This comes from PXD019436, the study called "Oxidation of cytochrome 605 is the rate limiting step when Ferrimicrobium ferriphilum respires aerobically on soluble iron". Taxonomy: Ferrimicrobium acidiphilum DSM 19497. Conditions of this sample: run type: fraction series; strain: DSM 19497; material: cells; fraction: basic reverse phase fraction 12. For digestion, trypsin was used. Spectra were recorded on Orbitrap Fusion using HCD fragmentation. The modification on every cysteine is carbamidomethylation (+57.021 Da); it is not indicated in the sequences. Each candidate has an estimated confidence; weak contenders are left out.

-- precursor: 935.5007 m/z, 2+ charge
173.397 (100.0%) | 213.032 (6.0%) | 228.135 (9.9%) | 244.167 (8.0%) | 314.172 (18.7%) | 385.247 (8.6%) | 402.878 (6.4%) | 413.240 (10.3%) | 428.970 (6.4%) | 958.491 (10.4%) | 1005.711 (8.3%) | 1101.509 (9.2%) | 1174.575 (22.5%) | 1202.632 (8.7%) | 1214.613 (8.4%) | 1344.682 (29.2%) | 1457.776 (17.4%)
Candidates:
1) VVDVLGLSQ(deam)YEATLHPK: 85%
Modified residues: deamidation on Q9
Chemical formula: C85H136N20O27
Precursor mass error: -0.8 ppm
Bonds covered: 6 of 16
From protein: Penicillin-binding protein PbpB (pbpB1, A0A0D8FXR8)
Location: 77-93
Precursor neutral mass: 1868.987 Da
Order not shown by the fragments: V1-D3, G6-L7, S8-Q9, Y10-H15, P16-K17
Ions assigned: y2 = 244.167; y8 = 958.491; y10 = 1174.575; y12 = 1344.682; y13 = 1457.776; b3 = 314.172; b4 = 413.240; a4 = 385.247